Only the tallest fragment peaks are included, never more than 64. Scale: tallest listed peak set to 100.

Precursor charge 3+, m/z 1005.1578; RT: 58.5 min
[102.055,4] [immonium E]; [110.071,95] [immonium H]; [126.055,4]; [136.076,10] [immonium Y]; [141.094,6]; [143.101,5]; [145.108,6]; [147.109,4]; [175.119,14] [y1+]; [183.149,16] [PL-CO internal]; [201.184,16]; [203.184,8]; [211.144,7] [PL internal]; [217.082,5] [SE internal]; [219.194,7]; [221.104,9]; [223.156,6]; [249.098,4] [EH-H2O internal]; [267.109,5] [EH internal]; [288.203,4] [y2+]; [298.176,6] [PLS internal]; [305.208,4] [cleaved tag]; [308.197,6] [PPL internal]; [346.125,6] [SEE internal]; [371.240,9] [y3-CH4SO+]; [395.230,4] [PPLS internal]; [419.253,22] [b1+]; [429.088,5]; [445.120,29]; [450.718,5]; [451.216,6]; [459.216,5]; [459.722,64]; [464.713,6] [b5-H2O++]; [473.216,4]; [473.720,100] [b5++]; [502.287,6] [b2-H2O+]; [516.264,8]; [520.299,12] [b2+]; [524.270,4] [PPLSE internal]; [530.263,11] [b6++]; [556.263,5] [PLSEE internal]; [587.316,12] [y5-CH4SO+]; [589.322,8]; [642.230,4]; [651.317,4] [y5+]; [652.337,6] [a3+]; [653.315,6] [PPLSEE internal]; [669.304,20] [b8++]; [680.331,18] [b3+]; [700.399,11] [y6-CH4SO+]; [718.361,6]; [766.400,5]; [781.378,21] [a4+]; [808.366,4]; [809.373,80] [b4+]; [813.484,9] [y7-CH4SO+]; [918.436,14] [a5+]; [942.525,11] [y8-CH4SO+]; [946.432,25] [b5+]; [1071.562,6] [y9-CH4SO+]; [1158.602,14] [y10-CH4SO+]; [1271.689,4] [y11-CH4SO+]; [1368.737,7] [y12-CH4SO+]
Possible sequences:
  [+304.2054]-NTC[+57.0215]EHIYDFPPLSEELISEM[+15.9949]IR | highly likely
Modifications: an iTRAQ 8-plex tag on the N-terminus, carbamidomethylation on C3 and oxidation on M20; Chemical formula: C125[13C]7H205N32[15N]O43S2; Precursor error: +0.0 ppm; Source protein: Protein unc-119 homolog A (Unc119, Q62885); Position in protein: 188-209; Order not shown by the fragments: Y7-D8, F9-I17, S18-M20

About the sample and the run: The sample comes from Rattus rattus. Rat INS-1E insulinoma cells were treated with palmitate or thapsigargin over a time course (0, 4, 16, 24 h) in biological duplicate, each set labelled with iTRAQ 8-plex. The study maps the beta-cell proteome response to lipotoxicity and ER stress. Sample details: material: INS-1E insulinoma cells; strain: INS-1E. Digested with trypsin. The fragmentation method was HCD, and the measurements were made on LTQ Orbitrap Velos.